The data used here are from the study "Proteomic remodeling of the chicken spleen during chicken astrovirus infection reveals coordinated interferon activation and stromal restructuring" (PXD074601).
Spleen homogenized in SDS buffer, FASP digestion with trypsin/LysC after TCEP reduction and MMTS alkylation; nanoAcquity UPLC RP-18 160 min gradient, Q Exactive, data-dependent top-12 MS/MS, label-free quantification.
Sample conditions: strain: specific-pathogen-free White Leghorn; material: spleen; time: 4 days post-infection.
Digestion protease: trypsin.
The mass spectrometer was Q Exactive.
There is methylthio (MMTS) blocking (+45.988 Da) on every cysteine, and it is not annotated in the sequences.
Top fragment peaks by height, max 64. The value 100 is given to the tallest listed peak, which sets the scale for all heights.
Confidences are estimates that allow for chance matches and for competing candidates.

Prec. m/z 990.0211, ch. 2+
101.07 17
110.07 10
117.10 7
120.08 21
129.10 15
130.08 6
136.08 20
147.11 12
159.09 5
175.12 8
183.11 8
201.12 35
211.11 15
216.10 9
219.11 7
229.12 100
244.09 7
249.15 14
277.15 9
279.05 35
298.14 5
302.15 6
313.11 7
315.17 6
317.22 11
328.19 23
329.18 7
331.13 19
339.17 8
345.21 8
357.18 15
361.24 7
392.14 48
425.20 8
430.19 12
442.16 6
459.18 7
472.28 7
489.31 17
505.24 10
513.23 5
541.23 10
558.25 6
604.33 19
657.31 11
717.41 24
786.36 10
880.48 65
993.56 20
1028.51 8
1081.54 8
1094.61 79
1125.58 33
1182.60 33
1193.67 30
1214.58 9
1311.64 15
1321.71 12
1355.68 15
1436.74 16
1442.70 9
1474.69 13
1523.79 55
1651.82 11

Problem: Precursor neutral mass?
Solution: Evaluating 2 × (m/z − 1.00728) gives 1978.028 Da.

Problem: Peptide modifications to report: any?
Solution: None.

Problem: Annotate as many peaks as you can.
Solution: 147.11 is y1 | 361.24 is y3 | 489.31 is y4 | 604.33 is y5 | 717.41 is y6 | 880.48 is y7 | 993.56 is y8 | 1094.61 is y9 | 1193.67 is y10 | 1436.74 is y12 | 1523.79 is y13 | 229.12 is b2 | 328.19 is b3 | 786.36 is b7 | 472.28 is y4-NH3 | 1081.54 is b10-H2O | 201.12 is a2 | 216.10 is QS internal | 244.09 is DQ internal | 277.15 is IY internal | 313.11 is QSD-H2O internal | 315.17 is VQS internal | 329.18 is QVT internal | 331.13 is QSD internal | 339.17 is EVQ-H2O internal | 357.18 is EVQ internal | 430.19 is VQSD internal | 459.18 is QSDQ internal | 136.08 is imm. Y

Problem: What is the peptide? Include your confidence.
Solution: VEVQSDQVTIYLDQLTK
Confidence in the match: 99%

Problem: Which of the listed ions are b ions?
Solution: b2, b3 and b7.